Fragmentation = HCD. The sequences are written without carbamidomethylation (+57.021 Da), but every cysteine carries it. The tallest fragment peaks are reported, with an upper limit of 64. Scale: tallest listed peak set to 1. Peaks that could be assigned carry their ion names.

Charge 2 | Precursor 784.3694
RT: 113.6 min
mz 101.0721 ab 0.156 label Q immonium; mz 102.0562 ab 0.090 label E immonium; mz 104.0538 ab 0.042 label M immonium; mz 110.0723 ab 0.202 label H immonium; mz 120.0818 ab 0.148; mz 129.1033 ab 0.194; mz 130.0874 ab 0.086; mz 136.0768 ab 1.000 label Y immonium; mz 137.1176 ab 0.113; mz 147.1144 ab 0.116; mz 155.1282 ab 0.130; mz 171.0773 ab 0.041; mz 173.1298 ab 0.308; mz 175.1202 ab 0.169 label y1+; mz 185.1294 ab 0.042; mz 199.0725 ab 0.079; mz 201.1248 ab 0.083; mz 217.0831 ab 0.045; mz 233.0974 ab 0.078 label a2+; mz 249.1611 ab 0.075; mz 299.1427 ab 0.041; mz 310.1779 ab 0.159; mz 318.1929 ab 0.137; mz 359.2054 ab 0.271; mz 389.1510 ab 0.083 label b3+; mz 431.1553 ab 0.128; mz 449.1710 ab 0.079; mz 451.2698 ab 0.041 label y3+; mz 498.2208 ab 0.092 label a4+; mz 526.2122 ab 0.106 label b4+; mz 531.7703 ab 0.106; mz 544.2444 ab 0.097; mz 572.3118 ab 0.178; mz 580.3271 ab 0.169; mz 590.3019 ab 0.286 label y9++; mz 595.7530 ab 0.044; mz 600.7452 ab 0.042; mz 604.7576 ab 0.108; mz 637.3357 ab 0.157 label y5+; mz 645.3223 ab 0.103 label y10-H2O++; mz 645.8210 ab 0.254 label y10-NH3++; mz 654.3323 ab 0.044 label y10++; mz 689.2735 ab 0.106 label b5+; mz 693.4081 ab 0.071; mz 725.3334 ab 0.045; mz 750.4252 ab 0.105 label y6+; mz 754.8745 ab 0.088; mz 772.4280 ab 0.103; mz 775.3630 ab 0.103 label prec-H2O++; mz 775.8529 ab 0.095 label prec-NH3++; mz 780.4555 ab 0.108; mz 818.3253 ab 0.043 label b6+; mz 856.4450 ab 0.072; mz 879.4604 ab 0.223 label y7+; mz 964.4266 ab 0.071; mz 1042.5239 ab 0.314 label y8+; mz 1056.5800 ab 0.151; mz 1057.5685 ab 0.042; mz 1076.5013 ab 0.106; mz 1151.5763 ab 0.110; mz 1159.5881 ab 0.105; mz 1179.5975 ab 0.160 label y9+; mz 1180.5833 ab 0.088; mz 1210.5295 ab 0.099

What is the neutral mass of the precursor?
The expression (m/z − 1.00728) × 2 evaluates to 1566.724 Da.

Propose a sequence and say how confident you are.
MEQHYELGEYIR
Certainty: confident

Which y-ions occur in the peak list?
y1, y3, y5, y6, y7, y8, y9 and y10.

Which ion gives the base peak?
m/z 136.0768 is labelled Y immonium, which refers to the immonium ion of tyrosine.

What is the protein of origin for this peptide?
Prostatic acid phosphatase (ACP3, P15309), residues 75 to 86.

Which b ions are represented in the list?
b3, b4, b5 and b6.